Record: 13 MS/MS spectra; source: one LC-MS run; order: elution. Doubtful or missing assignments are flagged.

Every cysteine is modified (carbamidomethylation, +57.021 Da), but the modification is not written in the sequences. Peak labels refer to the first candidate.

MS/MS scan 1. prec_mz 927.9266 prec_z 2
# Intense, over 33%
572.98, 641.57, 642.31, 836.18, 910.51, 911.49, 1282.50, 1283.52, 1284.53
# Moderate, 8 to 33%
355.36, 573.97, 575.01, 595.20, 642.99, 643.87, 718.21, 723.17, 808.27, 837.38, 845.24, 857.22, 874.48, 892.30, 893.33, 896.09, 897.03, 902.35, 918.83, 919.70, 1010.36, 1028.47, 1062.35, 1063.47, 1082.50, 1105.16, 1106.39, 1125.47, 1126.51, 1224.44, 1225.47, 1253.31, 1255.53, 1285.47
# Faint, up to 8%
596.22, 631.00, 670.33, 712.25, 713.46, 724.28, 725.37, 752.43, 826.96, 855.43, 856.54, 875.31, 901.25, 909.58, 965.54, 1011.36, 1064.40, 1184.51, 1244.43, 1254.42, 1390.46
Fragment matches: 836.18 -> y6, 892.30 -> y17++, 595.20 -> y4, 723.17 -> y5, 1125.47 -> y9, 837.38 -> y6 isotope, 1010.36 -> y8, 918.83 -> precursor-H2O++, 1253.31 -> y11, 845.24 -> b10, 596.22 -> y4 isotope, 1254.42 -> y11 isotope, 724.28 -> y5 isotope, 1011.36 -> y8 isotope, 712.25 -> b9-H2O
Best candidate: AIGSGSEGADSSLQEQYR 0.90
Residues the ladder does not order: I2-E7, G8-A9, E15-R18

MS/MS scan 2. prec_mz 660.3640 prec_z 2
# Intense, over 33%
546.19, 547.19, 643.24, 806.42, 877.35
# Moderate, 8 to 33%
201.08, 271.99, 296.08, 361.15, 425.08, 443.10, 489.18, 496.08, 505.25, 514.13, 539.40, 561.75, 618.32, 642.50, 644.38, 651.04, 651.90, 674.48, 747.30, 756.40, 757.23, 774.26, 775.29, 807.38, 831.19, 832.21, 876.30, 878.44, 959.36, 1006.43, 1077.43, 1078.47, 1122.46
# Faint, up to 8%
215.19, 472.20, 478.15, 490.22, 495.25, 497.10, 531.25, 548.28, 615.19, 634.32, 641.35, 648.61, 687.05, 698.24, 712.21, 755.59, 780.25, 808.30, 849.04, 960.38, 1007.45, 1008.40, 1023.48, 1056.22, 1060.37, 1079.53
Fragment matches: 546.19 -> y5, 643.24 -> b6-H2O, 806.42 -> y7, 547.19 -> y5 isotope, 877.35 -> y8, 1077.43 -> y10, 489.18 -> y4, 807.38 -> y7 isotope, 361.15 -> y3, 774.26 -> b7, 539.40 -> y10++, 496.08 -> b5-H2O, 1078.47 -> y10 isotope, 425.08 -> b4-H2O, 644.38 -> b6-H2O isotope, 775.29 -> b7 isotope, 959.36 -> b9, 296.08 -> b3-H2O, 1006.43 -> y9, 831.19 -> b8, 443.10 -> b4, 514.13 -> b5, 490.22 -> y4 isotope, 1007.45 -> y9 isotope, 960.38 -> b9 isotope, 472.20 -> y4-NH3, 641.35 -> y6-H2O, 1060.37 -> b10
Best candidate: EIAEAFLGQTIK 0.99
Residues the ladder does not order: E1-I2, F6-L7, I11-K12

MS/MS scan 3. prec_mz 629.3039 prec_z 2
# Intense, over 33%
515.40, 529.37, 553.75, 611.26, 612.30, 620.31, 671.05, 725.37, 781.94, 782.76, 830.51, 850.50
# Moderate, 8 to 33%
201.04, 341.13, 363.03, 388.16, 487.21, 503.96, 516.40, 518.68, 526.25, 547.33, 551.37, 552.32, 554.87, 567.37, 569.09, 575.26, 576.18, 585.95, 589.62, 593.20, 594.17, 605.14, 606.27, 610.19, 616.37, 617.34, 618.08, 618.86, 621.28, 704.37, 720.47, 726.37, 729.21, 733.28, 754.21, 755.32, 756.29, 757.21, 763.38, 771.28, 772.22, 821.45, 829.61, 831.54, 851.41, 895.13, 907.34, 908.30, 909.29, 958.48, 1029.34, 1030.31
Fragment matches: 620.31 -> precursor-H2O++, 515.40 -> y8++, 526.25 -> y4, 487.21 -> b4-NH3, 1029.34 -> y8, 754.21 -> y6, 201.04 -> a2, 1030.31 -> y8 isotope, 363.03 -> y3
Best candidate: DIFQEVYESK 0.90
Residues the ladder does not order: D1-I2, F3-Q4, E5-V6, E8-K10

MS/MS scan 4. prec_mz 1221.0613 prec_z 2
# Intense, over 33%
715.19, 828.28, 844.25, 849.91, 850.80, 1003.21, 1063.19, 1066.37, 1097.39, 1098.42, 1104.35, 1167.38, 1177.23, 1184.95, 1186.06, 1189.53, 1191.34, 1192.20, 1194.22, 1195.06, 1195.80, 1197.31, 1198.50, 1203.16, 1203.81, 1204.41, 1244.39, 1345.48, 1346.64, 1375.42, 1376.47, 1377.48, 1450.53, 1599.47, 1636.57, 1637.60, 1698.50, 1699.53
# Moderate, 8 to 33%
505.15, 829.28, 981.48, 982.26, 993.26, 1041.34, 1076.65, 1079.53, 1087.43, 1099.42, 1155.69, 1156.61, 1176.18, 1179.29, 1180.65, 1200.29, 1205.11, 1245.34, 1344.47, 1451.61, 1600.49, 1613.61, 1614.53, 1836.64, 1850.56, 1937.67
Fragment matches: 1097.39 -> y10, 1376.47 -> y12 isotope, 1375.42 -> y12, 1066.37 -> b10, 828.28 -> y7, 1197.31 -> b11, 1244.39 -> y11, 715.19 -> y6, 1344.47 -> b12, 1614.53 -> b15 isotope, 1245.34 -> y11 isotope, 829.28 -> y7 isotope, 1613.61 -> b15, 1179.29 -> b11-H2O, 505.15 -> b5
Best candidate: KFGGDTPYSIMFGPDICGYSTK 0.90
Residues the ladder does not order: K1-D5, T6-I10, G13-D15, C17-K22

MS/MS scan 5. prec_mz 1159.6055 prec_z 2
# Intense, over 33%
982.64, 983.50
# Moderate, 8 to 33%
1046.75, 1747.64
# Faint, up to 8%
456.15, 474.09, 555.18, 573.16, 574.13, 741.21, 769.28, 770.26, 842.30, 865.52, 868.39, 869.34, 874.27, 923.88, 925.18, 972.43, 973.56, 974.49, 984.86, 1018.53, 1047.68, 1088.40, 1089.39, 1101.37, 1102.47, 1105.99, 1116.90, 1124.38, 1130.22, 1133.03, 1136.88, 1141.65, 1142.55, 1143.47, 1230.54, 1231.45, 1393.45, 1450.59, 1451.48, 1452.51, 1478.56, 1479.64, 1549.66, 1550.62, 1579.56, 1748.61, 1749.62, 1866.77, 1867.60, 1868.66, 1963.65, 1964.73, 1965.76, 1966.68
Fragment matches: 982.64 -> y18++, 1046.75 -> y20++, 1450.59 -> y13, 1550.62 -> y14 isotope, 1549.66 -> y14, 769.28 -> b8, 868.39 -> b9, 973.56 -> y18-H2O++, 972.43 -> y9
Best candidate: LIGAPPGYVGYEEGGQLTEIVR 0.90
Residues the ladder does not order: G3-A4, P5-Y8, G10-E13, G14-R22

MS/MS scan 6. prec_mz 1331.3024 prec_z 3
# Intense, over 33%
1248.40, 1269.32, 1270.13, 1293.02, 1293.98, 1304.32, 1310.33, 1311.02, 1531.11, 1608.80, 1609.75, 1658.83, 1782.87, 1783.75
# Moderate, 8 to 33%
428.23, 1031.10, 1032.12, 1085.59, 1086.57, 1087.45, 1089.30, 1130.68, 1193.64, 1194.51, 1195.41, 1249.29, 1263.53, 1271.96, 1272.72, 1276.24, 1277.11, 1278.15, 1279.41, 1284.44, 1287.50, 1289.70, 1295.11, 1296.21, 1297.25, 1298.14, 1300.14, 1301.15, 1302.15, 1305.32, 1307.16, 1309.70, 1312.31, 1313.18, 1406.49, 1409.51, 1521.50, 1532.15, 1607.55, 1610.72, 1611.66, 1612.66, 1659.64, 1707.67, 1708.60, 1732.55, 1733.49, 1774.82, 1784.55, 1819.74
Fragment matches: 1269.32 -> y34+++, 1608.80 -> y29++, 1782.87 -> b32++, 1293.98 -> b23++, 1248.40 -> y11, 1293.02 -> y35+++, 1531.11 -> y27++, 428.23 -> y4, 1249.29 -> y11 isotope, 1607.55 -> y15, 1276.24 -> y23++, 1130.68 -> y21++, 1284.44 -> b23-H2O++ or a12, 1707.67 -> y31++, 1406.49 -> y13, 1732.55 -> b15, 1733.49 -> b15 isotope, 1819.74 -> y17, 1312.31 -> b12, 1409.51 -> y25++
Best candidate: DAPM[Oxidation]FVVGVNEHEYKPDLDIVSNASCTTNCLAPLAK 0.90
Residues the ladder does not order: P3-F5, G8-V9, N10-E11, Y14-K15, P16-D19, I20-V21, S22-N23, A24-S25, C26-A32, P33-K36

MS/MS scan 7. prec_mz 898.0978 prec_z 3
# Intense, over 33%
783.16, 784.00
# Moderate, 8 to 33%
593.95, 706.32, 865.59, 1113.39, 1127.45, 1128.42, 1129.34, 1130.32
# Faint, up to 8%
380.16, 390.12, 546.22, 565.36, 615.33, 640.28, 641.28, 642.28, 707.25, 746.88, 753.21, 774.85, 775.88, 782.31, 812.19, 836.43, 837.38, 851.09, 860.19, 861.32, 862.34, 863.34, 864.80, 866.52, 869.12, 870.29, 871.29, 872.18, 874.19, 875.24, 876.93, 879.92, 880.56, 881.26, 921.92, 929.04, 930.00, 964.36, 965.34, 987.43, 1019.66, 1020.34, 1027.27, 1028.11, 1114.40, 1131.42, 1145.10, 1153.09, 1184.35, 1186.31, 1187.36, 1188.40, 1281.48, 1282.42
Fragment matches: 783.16 -> y15++, 1127.45 -> b10, 1128.42 -> b10 isotope, 706.32 -> y7 or y13++, 593.95 -> y11++, 864.80 -> y16++, 836.43 -> b7, 964.36 -> b9, 1186.31 -> y11, 640.28 -> b5, 390.12 -> y4, 965.34 -> b9 isotope, 1187.36 -> y11 isotope, 782.31 -> b15++, 837.38 -> b7 isotope, 1281.48 -> b12, 546.22 -> y6, 1282.42 -> b12 isotope, 929.04 -> y18++
Best candidate: WPLGWPVGAYPGPQGPYYCGVGADK 0.90
Residues the ladder does not order: W1-W5, P6-V7, G8-A9, P11-G12, P13-Q14, P16-C19, G20-V21, G22-K25

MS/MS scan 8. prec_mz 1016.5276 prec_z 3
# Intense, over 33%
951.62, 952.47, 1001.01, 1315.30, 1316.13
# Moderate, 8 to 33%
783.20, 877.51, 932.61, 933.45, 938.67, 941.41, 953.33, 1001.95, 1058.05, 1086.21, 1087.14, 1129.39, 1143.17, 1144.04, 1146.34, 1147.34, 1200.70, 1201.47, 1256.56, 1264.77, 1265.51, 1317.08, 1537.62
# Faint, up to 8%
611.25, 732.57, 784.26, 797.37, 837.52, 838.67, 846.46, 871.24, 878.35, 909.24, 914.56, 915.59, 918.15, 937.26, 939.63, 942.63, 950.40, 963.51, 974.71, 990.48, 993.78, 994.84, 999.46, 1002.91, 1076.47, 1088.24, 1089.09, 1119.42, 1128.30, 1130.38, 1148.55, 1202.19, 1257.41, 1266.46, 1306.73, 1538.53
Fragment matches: 951.62 -> y17++, 1316.13 -> b25++, 1001.01 -> y18++, 1315.30 -> y24++, 1200.70 -> y22++, 1086.21 -> y20++, 1143.17 -> y21++, 877.51 -> b8 or y24+++, 1146.34 -> b11, 1058.05 -> y19++, 1264.77 -> y23++, 1147.34 -> b11 isotope, 783.20 -> y7, 938.67 -> y26+++, 732.57 -> y13++, 611.25 -> y5, 846.46 -> y15++, 784.26 -> y7 isotope
Best candidate: YAAITQDNGLVPIVEPEILLDGDHGIER 0.99
Residues the ladder does not order: Y1-A2, A3-I4, P12-I13, V14-E15, P16-D21, G22-D23, H24-G25, I26-R28

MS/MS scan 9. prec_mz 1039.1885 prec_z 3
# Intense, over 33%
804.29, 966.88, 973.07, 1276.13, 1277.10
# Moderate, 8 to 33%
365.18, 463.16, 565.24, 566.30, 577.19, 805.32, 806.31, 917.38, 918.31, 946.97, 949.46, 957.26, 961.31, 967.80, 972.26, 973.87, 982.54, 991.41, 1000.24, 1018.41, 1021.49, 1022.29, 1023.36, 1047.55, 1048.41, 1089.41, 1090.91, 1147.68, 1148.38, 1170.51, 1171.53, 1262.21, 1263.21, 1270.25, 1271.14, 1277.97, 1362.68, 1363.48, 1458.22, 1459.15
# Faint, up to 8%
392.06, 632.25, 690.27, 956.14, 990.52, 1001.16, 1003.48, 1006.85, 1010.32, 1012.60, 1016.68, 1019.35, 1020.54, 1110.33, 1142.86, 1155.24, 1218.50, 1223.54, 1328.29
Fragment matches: 804.29 -> y7, 1276.13 -> y24++, 1270.25 -> b25++, 565.24 -> b6, 805.32 -> y7 isotope, 1147.68 -> b23-H2O++, 577.19 -> y5, 917.38 -> y8, 1090.91 -> b22-H2O++, 1362.68 -> b27++, 463.16 -> y4, 1018.41 -> y9, 946.97 -> y18++, 949.46 -> b19++, 1458.22 -> y28++, 918.31 -> y8 isotope, 1089.41 -> y10, 566.30 -> b6 isotope, 690.27 -> y6, 1019.35 -> y9 isotope, 1223.54 -> b12, 1218.50 -> y11, 1003.48 -> y19++, 392.06 -> y3
Best candidate: TVPPAVPGIMFLSGGQSEEEATLNLNAMNK 0.90
Residues the ladder does not order: T1-V2, P3-V6, P7-F11, S13-E19, M28-K30

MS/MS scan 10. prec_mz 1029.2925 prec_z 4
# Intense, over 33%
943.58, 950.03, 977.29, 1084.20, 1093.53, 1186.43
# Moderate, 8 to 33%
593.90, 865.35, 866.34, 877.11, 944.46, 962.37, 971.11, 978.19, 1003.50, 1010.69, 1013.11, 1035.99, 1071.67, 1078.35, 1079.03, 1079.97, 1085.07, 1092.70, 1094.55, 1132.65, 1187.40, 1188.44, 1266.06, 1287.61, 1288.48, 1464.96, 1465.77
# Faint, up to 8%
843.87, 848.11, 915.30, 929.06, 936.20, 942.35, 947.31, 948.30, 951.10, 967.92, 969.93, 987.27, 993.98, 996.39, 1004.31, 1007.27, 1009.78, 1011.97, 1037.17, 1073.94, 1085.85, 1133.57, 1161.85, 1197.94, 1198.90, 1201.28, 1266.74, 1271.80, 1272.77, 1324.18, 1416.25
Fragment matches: 1186.43 -> y11 or y22++, 1079.03 -> y20++, 1092.70 -> b22++, 1287.61 -> y12, 1464.96 -> b29++, 1035.99 -> b21++, 593.90 -> y11++, 1288.48 -> y12 isotope, 947.31 -> y8, 929.06 -> b19++, 948.30 -> y8 isotope, 843.87 -> b17++
Best candidate: MGIPVEEVDVPVVGGHAGITILPLFSQATPAANLSEEDLK 0.90
Residues the ladder does not order: M1-A17, G18-I19, P23-A28, P30-A32, N33-K40

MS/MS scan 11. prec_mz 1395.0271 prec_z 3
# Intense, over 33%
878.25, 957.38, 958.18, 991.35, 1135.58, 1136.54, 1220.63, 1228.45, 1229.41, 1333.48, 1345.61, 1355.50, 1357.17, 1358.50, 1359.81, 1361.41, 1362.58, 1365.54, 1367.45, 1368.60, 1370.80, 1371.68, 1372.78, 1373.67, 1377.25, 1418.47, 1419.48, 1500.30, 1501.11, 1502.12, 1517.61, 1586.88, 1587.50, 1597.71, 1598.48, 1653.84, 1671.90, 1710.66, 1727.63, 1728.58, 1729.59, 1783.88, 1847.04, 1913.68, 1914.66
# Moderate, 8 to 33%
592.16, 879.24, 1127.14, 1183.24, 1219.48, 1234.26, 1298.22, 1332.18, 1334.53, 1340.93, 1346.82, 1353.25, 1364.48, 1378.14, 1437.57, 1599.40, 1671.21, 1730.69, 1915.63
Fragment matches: 1135.58 -> b21++, 1228.45 -> b22++, 1333.48 -> y26++ or b24++, 1710.66 -> b31++, 1501.11 -> y29++, 878.25 -> y9, 1586.88 -> y31++, 1517.61 -> y15, 1418.47 -> y14, 991.35 -> y10, 592.16 -> y6, 1183.24 -> b10
Best candidate: FSNYEAWLGDPTHIGPSAQVVWPIVGQEILNGDVGGGFR 0.90
Residues the ladder does not order: F1-L8, G9-D10, P11-V21, P23-I24, G26-I29, G32-D33, V34-R39

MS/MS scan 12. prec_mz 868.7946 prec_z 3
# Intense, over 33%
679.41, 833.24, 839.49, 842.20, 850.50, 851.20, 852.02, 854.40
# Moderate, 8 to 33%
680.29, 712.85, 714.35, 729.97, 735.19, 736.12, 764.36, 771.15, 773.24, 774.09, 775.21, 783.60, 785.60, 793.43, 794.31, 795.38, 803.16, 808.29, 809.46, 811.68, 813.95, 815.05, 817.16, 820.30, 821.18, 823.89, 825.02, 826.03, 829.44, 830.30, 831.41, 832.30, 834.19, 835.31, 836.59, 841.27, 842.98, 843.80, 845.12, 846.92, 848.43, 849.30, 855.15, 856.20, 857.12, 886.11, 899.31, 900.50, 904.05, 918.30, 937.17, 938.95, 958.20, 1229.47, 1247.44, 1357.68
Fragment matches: 851.20 -> y16++, 679.41 -> y13++, 836.59 -> b15++, 958.20 -> y18++, 1357.68 -> y13, 729.97 -> y14++, 1247.44 -> b11, 886.11 -> b16++
Best candidate: ETCEAVTIIETPPMVVVGVVGYLK 0.90
Residues the ladder does not order: E1-V6, T7-I8, I9-E10, P12-V15, V17-K24

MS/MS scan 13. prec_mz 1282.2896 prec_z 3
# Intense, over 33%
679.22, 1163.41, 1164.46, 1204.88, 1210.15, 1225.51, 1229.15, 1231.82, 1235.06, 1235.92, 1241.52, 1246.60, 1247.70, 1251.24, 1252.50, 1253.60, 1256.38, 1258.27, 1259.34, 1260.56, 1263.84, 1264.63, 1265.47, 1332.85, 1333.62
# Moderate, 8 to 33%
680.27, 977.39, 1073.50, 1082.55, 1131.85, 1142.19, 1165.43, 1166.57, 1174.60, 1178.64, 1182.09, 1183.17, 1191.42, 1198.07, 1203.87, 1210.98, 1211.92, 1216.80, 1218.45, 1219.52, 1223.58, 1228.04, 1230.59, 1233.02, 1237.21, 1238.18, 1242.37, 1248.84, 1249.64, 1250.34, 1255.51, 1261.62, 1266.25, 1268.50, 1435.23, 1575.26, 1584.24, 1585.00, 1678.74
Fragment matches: 1163.41 -> y10, 679.22 -> b7, 1332.85 -> b28-H2O++, 1241.52 -> b26++, 977.39 -> y9, 1584.24 -> y31++, 1678.74 -> b34++, 1191.42 -> b25++, 1174.60 -> b12-H2O, 1228.04 -> y23++, 680.27 -> b7 isotope, 1182.09 -> b25-H2O++
Best candidate: VTPQPGVPSEEAGAAVAAESSTGTWTTVWTDGLTSLDR 0.60

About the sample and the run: The digest was prepared with trypsin. Fragmentation: CID. Fragment masses are of low resolution, good to about 0.5 m/z.